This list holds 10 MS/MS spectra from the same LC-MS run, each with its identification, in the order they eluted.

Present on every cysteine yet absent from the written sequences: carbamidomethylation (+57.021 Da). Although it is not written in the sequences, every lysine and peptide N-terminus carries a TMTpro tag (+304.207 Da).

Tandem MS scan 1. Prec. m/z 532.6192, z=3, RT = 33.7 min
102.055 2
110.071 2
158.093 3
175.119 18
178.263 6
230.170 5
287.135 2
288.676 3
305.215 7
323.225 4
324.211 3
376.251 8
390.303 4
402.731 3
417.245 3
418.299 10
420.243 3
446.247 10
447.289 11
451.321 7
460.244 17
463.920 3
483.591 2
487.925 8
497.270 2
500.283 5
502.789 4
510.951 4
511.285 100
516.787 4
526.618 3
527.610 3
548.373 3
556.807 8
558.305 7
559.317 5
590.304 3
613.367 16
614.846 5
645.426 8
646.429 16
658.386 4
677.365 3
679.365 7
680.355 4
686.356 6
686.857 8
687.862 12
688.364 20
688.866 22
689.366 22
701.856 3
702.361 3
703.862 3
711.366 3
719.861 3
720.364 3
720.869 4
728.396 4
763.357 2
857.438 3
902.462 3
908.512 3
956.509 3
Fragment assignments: 175.119: y1, 417.245: y3, 677.365: y5, 420.243: b1, 288.676: b2(2+), 402.731: b4(2+), 460.244: b5(2+), 516.787: b6(2+), 590.304: b7(2+), 711.366: b9(2+), 158.093: y1-NH3, 287.135: y2-NH3, 500.283: y4-CH4SO, 613.367: y5-CH4SO, 728.396: y6-CH4SO, 857.438: y7-CH4SO, 956.509: y8-CH4SO, 559.317: b2-NH3, 658.386: b3-NH3, 902.462: b5-NH3, 702.361: b9-H2O(2+), 511.285: p-CH4SO(3+), 526.618: p-H2O(3+), 102.055: imm. E, 305.215: intact tag
First choice: DRVEDLM[Oxidation]LER
Conf.: 99%

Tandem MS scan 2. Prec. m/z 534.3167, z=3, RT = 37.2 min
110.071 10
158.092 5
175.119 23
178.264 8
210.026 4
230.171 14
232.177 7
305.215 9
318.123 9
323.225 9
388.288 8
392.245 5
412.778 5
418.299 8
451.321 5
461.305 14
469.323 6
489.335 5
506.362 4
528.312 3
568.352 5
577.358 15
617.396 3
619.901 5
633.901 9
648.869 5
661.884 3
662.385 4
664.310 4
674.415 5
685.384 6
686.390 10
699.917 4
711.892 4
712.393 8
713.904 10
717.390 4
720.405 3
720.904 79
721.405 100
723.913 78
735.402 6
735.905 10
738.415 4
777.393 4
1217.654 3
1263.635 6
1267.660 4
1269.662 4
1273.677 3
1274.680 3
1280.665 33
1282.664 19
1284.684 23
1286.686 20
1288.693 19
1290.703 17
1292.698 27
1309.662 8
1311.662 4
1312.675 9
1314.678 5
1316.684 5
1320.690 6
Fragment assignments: 175.119: y1, 664.310: y5, 777.393: y6, 392.245: b1, 412.778: b2(2+), 469.323: b3(2+), 577.358: b5(2+), 633.901: b6(2+), 158.092: y1-NH3, 318.123: y2-NH3, 568.352: b5-H2O(2+), 528.312: p-H2O(3+), 305.215: intact tag
First choice: SKLESLCR
Conf.: 90%

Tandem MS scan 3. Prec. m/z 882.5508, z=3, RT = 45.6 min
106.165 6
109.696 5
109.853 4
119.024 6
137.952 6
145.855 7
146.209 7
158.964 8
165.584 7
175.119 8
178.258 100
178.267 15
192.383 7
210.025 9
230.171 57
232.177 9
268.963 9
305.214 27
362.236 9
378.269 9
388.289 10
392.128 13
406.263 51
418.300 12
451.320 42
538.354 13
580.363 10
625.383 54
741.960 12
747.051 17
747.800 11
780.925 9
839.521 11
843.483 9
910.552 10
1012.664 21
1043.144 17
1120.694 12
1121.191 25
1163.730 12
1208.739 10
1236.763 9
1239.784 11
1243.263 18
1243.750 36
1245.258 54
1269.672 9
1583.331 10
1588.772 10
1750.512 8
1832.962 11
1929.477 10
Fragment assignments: 451.320: y1, 580.363: y2, 1012.664: y3, 1239.784: y6, 741.960: y9(2+), 1120.694: y13(2+), 406.263: b1, 1163.730: b5, 378.269: a1, 305.214: intact tag, 1121.191: y13(2+)+i
First choice: TPIKDAATGAVKEK
Conf.: 90%

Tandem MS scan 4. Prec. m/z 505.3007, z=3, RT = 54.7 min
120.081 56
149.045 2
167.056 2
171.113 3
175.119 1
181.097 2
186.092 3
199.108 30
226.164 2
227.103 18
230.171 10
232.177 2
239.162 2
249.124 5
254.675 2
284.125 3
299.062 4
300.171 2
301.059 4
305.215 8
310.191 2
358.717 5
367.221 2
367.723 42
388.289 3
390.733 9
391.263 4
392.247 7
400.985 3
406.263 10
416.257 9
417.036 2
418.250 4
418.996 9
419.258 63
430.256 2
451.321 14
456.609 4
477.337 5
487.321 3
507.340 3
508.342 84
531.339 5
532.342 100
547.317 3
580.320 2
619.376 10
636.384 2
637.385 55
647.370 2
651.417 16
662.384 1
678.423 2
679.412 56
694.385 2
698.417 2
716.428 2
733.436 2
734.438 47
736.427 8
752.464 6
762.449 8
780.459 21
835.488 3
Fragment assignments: 451.321: y1, 226.164: y1(2+), 508.342: y2, 254.675: y2(2+), 637.385: y3, 734.438: y4, 367.723: y4(2+), 835.488: y5, 418.250: y5(2+), 419.258: b1, 532.342: b2, 679.412: b3, 780.459: b4, 619.376: y3-H2O, 310.191: y3-H2O(2+), 716.428: y4-H2O, 358.717: y4-H2O(2+), 662.384: b3-NH3, 762.449: b4-H2O, 391.263: a1, 651.417: a3, 752.464: a4, 171.113: internal TP-CO, 181.097: internal TP-H2O, 199.108: internal TP, 227.103: internal PE, 249.124: internal FT, 284.125: internal PEG, 120.081: imm. F, 305.215: intact tag
First choice: NLFTPEGK
Conf.: 99%

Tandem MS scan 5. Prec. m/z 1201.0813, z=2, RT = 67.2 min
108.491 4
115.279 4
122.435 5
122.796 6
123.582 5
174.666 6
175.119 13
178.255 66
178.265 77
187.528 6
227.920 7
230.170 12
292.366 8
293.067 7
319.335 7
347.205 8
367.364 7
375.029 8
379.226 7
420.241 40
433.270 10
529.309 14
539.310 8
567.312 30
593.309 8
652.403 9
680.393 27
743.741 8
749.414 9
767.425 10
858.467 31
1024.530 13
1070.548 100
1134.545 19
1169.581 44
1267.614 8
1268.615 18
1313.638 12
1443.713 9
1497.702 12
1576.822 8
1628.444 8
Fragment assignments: 175.119: y1, 347.205: y3, 593.309: y5, 1134.545: y10, 420.241: b1, 567.312: b2, 680.393: b3, 767.425: b4, 1024.530: b6, 1267.614: b9, 529.309: y5-CH4SO, 858.467: y8-CH4SO, 1070.548: y10-CH4SO, 1313.638: y13-CH4SO, 749.414: b4-H2O, 539.310: a2, 652.403: a3
First choice: DFLSQEGADPDSIEM[Oxidation]VATR
Conf.: 99%

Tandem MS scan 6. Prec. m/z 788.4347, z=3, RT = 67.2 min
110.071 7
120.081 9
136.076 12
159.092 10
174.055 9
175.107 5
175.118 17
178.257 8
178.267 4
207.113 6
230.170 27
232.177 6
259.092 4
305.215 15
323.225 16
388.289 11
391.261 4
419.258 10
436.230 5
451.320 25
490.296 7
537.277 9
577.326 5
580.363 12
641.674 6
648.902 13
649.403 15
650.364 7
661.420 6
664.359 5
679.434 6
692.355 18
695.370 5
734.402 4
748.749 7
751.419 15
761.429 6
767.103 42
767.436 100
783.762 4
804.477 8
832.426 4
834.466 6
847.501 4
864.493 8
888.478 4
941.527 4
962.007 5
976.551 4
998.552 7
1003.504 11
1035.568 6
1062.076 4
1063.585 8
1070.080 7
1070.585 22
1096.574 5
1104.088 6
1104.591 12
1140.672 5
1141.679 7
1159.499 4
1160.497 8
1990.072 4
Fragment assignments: 175.118: y1, 436.230: y3, 537.277: y4, 650.364: y5, 751.419: y6, 864.493: y7, 648.902: y8(2+), 419.258: b1, 490.296: b2, 577.326: b3, 692.355: b4, 888.478: b6-CH4SO, 1003.504: b7-CH4SO, 391.261: a1, 664.359: a4, 767.103: p-CH4SO(3+), 120.081: imm. F, 305.215: intact tag, 649.403: y8(2+)+i, 767.436: p-CH4SO(3+)+i
First choice: NASDM[Oxidation]IDKLTLTFNR
Conf.: 99%

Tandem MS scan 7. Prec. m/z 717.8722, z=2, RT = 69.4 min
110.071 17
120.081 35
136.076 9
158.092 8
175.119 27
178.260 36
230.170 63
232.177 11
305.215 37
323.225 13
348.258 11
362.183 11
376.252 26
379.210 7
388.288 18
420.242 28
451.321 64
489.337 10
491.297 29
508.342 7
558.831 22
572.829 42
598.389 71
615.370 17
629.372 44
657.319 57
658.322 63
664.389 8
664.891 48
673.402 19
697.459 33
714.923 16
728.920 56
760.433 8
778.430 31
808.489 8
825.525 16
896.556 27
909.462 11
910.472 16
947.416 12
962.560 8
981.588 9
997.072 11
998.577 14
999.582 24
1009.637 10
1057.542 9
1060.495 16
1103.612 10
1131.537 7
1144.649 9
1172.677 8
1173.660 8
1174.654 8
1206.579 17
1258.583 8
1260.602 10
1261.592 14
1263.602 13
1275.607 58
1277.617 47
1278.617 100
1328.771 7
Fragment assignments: 175.119: y1, 379.210: y3, 657.319: y5, 376.252: b1, 489.337: b2, 778.430: b5, 909.462: b6, 158.092: y1-NH3, 362.183: y3-NH3, 348.258: a1, 120.081: imm. F, 305.215: intact tag
First choice: AISSDMFFGR
Conf.: 99%

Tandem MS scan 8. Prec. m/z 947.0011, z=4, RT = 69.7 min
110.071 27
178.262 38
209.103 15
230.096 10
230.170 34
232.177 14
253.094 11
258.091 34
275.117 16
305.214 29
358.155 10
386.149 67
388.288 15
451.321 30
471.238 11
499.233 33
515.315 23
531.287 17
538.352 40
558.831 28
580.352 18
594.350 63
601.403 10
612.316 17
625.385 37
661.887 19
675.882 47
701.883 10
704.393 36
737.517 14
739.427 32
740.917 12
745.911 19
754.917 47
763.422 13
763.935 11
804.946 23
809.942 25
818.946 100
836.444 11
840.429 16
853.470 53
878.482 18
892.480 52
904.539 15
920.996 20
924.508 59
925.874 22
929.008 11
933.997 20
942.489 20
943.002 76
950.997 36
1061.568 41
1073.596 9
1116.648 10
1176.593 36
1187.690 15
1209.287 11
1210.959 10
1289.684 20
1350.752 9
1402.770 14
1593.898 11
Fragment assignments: 451.321: y1, 538.352: y2, 625.385: y3, 739.427: y4, 853.470: y5, 924.508: y6, 1061.568: y7, 531.287: y7(2+), 1176.593: y8, 1289.684: y9, 1402.770: y10, 701.883: y10(2+), 950.997: y14(2+), 737.517: b1, 515.315: b3(2+), 1116.648: b4, 558.831: b4(2+), 1187.690: b5, 594.350: b5(2+), 1350.752: b6, 675.882: b6(2+), 704.393: b7(2+), 754.917: b8(2+), 818.946: b9(2+), 892.480: b10(2+), 943.002: b11(2+), 836.444: y5-NH3, 745.911: b8-H2O(2+), 809.942: b9-H2O(2+), 933.997: b11-H2O(2+), 209.103: internal HA, 230.096: internal PC-CO, 253.094: internal DH, 258.091: internal PC, 386.149: internal PCQ, 499.233: internal PCQL, 612.316: internal PCQLL, 110.071: imm. H, 305.214: intact tag
First choice: KYESAYGTQFTPCQLLLDHANNSSK
Conf.: 99%

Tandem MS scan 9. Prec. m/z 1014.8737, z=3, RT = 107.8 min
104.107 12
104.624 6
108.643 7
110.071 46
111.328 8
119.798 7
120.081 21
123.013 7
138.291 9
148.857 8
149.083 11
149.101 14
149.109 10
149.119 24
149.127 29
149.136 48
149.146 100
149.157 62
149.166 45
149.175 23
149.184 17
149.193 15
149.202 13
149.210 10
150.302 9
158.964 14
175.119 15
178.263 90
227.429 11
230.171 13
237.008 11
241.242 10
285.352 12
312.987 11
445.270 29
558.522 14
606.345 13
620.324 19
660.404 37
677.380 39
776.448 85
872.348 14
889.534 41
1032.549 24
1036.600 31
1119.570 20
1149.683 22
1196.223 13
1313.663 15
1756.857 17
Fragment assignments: 175.119: y1, 660.404: y6, 1032.549: y9, 1313.663: y12, 1756.857: y17, 606.345: b3, 677.380: b4, 776.448: b5, 889.534: b6, 1036.600: b7, 1149.683: b8, 110.071: imm. H, 120.081: imm. F
First choice: ETAAVIFLHGLGDTGHSWADALSTIR
Conf.: 90%

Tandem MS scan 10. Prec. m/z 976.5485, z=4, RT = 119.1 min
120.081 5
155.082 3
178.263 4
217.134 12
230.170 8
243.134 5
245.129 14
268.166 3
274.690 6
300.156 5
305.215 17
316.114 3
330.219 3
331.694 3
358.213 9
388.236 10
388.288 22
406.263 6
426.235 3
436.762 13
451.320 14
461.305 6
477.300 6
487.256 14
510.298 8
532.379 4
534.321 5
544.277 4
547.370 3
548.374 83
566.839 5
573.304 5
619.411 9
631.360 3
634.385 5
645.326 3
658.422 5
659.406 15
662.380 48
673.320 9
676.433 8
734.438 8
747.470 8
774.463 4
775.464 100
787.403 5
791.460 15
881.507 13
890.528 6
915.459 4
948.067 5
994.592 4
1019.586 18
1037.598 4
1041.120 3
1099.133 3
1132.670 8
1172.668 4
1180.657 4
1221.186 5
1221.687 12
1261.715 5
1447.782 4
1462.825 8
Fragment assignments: 451.320: y1, 548.374: y2, 274.690: y2(2+), 676.433: y3, 791.460: y4, 890.528: y5, 1037.598: y6, 1462.825: y11, 948.067: y12(2+), 1041.120: y14(2+), 406.263: b1, 477.300: b2, 534.321: b3, 662.380: b4, 775.464: b5, 1019.586: b7, 1132.670: b8, 1261.715: b9, 1447.782: b11, 1221.186: b17(2+), 658.422: y3-H2O, 659.406: y3-NH3, 436.762: y5-H2O(2+), 510.298: y6-H2O(2+), 634.385: a4, 747.470: a5, 155.082: internal PG, 217.134: internal PF-CO, 243.134: internal LE, 245.129: internal PF, 268.166: internal PGL, 300.156: internal LEG, 316.114: internal EGE, 358.213: internal LPF, 426.235: internal PGLSA, 487.256: internal PFLE, 532.379: internal VK, 544.277: internal PFLEG, 573.304: internal PGLSAF, 619.411: internal SVK, 673.320: internal PFLEGE, 734.438: internal DSVK, 120.081: imm. F, 305.215: intact tag, 1221.687: b17(2+)+i
First choice: TAGQLPFLEGEIFDSVKPGLSAFVDQPK
Conf.: 99%

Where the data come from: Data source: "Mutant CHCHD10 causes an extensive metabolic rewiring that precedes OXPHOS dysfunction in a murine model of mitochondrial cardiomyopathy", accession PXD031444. Source species: Mus musculus. Sample details: material: heart. Protease used: trypsin. Measured on Orbitrap Fusion Lumos (HCD).